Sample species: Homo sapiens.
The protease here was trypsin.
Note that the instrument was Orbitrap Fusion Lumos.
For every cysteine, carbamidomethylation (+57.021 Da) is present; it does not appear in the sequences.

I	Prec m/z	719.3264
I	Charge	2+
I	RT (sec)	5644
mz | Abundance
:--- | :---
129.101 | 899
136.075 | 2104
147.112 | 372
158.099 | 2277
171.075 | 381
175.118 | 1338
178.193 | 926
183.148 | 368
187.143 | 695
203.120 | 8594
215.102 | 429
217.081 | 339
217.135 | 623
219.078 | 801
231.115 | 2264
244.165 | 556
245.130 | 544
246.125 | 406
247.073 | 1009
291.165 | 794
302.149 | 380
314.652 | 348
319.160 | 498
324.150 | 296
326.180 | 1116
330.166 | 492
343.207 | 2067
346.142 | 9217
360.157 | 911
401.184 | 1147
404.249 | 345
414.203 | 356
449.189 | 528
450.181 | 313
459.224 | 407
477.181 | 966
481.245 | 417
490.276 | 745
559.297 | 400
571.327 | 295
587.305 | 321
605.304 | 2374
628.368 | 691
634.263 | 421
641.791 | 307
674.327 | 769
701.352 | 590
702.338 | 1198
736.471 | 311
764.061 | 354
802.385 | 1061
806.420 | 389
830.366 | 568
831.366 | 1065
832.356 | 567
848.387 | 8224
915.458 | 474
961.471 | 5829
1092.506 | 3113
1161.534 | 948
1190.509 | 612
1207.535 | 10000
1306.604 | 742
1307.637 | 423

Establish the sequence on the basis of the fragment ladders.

Precursor m/z 719.3264, charge 2+, neutral mass 1436.638 Da.

y ladder, starting at 19.018 for water plus a proton, read from the C-terminus:
y1 175.118: +156.100 = R
y3 343.207: +168.089 = perhaps A + P (order unknown)
y4 490.276: +147.069 = F
y5 605.304: +115.028 = maybe D
y7 848.387: +243.083 = perhaps D + Q, or E + N, or G + W (order unknown)
y8 961.471: +113.084 = L/I
y9 1092.506: +131.035 = M
y10 1207.535: +115.029 = D
y11 1306.604: +99.069 = V
From the final y ion to the full peptide (MH+): 131.04 = M

The b ions, taken from the N-terminus, build up from a proton (1.007):
b2 231.115: +230.108 = perhaps E + T, or M + V (order unknown)
b3 346.142: +115.027 = D
b4 477.181: +131.039 = M

What the steps support is MVDML<243.083><115.028>F<168.089>R; they leave the rest open. L = Leu or Ile.

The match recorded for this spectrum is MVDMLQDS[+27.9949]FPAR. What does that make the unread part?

243.083 Da is QD, whose residues add up to 243.086.
115.028 Da is S[+27.9949], whose residues add up to 115.027.
168.089 Da is PA, whose residues add up to 168.090.
Peptide mass: 1436.643 Da (calculated).

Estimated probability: 90%
What each peak is: 1207.535 (y(10)), 346.142 (b(3)), 203.120 (a(2)), 848.387 (y(7)), 961.471 (y(8)), 1092.506 (y(9)), 605.304 (y(5)), 231.115 (b(2)), 343.207 (y(3)), 175.118 (y(1)), 326.180 (y(3)-NH3), 831.366 (y(7)-NH3), 247.073 (internal DM), 477.181 (b(4)), 360.157 (internal DML), 219.078 (internal DM-CO), 490.276 (y(4)), 1306.604 (y(11)), 217.135 (internal ML-CO), 1190.509 (y(10)-NH3), 245.130 (internal ML), 449.189 (a(4)), 215.102 (internal VD), 459.224 (internal VDML)